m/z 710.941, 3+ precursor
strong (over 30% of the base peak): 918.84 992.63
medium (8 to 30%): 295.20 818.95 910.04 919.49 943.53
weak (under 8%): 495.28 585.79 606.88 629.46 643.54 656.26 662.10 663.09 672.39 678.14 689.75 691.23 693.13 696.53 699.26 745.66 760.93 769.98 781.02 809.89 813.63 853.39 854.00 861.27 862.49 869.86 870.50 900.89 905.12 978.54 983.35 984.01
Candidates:
1. KEEKEES[Phospho]DDDM[Oxidation]GFSLFE (confidence 0.99)
Modifications: phosphorylation on S7 and oxidation on M11
Calculated mass: 2129.8024 Da
Share of listed intensity explained: 76%
Backbone bonds with an ion: 6 of 16
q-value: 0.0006
Observed mass: 2129.801 Da
Residues the ladder does not order: K1-D10, G12-F13
Fragment assignments:
ion	m/z
y2	295.20
y4	495.28
b16-H3PO4+++	629.46
b10++	643.54
y6	699.26
b13-H3PO4++	769.98
b13-H2O++	809.89
b13++	818.95
b14-H2O++	853.39
b14++	862.49
b15-H3PO4++	869.86
b15-H2O++	910.04
b15++	918.84
b16-H3PO4++	943.53
b16++	992.63

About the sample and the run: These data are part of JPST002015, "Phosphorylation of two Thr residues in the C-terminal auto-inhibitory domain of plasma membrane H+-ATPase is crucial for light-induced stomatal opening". Biological source: Arabidopsis thaliana. The sample: material: guard cell protoplasts; extract: phosphopeptides (HAMMOC enrichment). Enzyme used for proteolysis: trypsin. Instrument of acquisition: LTQ Orbitrap. Expect fragment mass errors of up to 0.5 m/z.